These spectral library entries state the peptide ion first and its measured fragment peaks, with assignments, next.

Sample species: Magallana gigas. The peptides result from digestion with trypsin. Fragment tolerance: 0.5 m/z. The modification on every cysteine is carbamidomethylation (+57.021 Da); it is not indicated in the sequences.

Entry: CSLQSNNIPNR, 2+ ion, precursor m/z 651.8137
343.29 [4]
361.24 [4] "b3"
369.33 [4]
375.37 [5]
386.32 [100] "y3"
387.32 [11] "y3+i"
456.33 [4]
489.26 [7] "b4"
499.33 [9] "y4"
528.37 [4]
529.37 [4]
538.40 [4]
543.96 [19]
545.09 [4]
558.19 [4] "b5-H2O"
565.49 [7]
566.24 [5]
572.15 [14] "y10²⁺"
572.99 [6]
585.39 [4]
587.40 [7]
588.33 [6]
598.79 [5]
599.42 [4]
601.55 [4]
602.48 [7]
613.42 [4] "y5"
614.62 [5]
615.34 [4]
616.37 [7]
618.50 [4]
620.53 [5]
624.64 [5]
625.44 [4]
628.60 [12]
629.52 [7]
633.46 [26]
634.43 [27]
635.41 [9]
639.63 [6]
640.60 [4]
642.18 [34]
643.03 [62] "p-H2O²⁺"
643.90 [7]
716.48 [6]
727.50 [4] "y6"
787.44 [4] "b7-NH3"
814.46 [18] "y7"
815.47 [6] "y7+i"
845.44 [12]
846.44 [4]
882.47 [6]
883.43 [7]
899.44 [8] "b8-H2O"
900.43 [32] "b8-NH3"
901.43 [10] "b8-NH3+i"
916.49 [5]
917.44 [52] "b8"
918.43 [16] "b8+i"
933.43 [6]
942.54 [8] "y8"
958.59 [5]
959.59 [4]
1009.46 [4]
Probability: 99%

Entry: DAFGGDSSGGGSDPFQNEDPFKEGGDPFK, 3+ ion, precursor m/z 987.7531
391.31 [4]
561.36 [6]
618.77 [4]
650.28 [3] "b7"
701.24 [3]
737.22 [3] "b8"
740.54 [5]
776.43 [3]
777.37 [3]
804.62 [4] "y14²⁺"
864.81 [3]
871.17 [7]
876.85 [21] "y26³⁺"
908.32 [2] "b11"
913.66 [2]
919.95 [10] "y27-H2O³⁺"
924.41 [3]
926.06 [100] "y27³⁺"
927.05 [36]
928.13 [4]
944.36 [3]
949.89 [4]
953.64 [2]
961.67 [4]
965.74 [3]
969.49 [6] "b20²⁺"
970.33 [10]
972.41 [3]
975.68 [11]
976.54 [3]
978.69 [3]
1027.77 [8]
1056.05 [10] "y19²⁺"
1056.95 [5]
1058.37 [2]
1084.64 [19] "y20²⁺"
1085.43 [5]
1092.44 [3] "b13-H2O"
1110.44 [6] "b13"
1111.41 [4] "b13+i"
1113.15 [44] "y21²⁺"
1113.97 [11]
1121.53 [3] "y10"
1133.76 [3]
1156.70 [26] "y22²⁺"
1157.40 [12]
1165.10 [3]
1171.62 [3] "b23²⁺"
1173.73 [3]
1191.24 [3]
1193.25 [3]
1200.22 [26] "y23²⁺ or b24²⁺"
1200.90 [6]
1249.15 [2]
1257.68 [12] "y24²⁺"
1258.47 [5]
1277.47 [5]
1286.25 [18] "y25²⁺ or b26²⁺"
1286.94 [5]
1305.74 [8] "y26-H2O²⁺"
1314.78 [39] "y26²⁺"
1315.47 [15]
1316.62 [2]
1388.19 [6] "y27²⁺"
Probability: 99%

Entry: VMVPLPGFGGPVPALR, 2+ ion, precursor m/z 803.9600
441.27 [3]
456.37 [5] "y4"
512.35 [3] "a5"
534.42 [42] "y11²⁺"
540.35 [7] "b5"
639.56 [100] "y13²⁺"
652.41 [4] "y6"
689.20 [32] "y14²⁺"
690.47 [2]
693.40 [2]
709.46 [6] "y7"
736.54 [3]
743.64 [3]
745.69 [3]
746.43 [3]
760.43 [2]
766.52 [9] "y8"
767.51 [2] "y8+i"
769.26 [3]
771.64 [2]
773.39 [7]
776.41 [3]
777.24 [4]
777.87 [8]
778.67 [2]
782.55 [2]
785.54 [7]
786.48 [9]
787.44 [2]
788.29 [5]
789.01 [2]
790.62 [2]
791.59 [5]
792.23 [3]
794.60 [12]
841.56 [5] "b8"
844.13 [8]
846.58 [2]
847.61 [4]
888.38 [2]
897.88 [3]
911.59 [4]
912.40 [13]
913.43 [5]
914.49 [3]
941.47 [3]
949.99 [2]
954.43 [6]
955.45 [4]
958.72 [3]
964.69 [2]
1029.58 [2]
1030.62 [2]
1060.53 [2]
1067.61 [33] "y11"
1068.60 [10] "y11+i"
1114.97 [2]
1117.45 [3]
1151.65 [4] "b12"
1277.75 [19] "y13"
1278.74 [7] "y13+i"
1360.53 [3]
1459.58 [6]
1460.63 [3]
Probability: 99%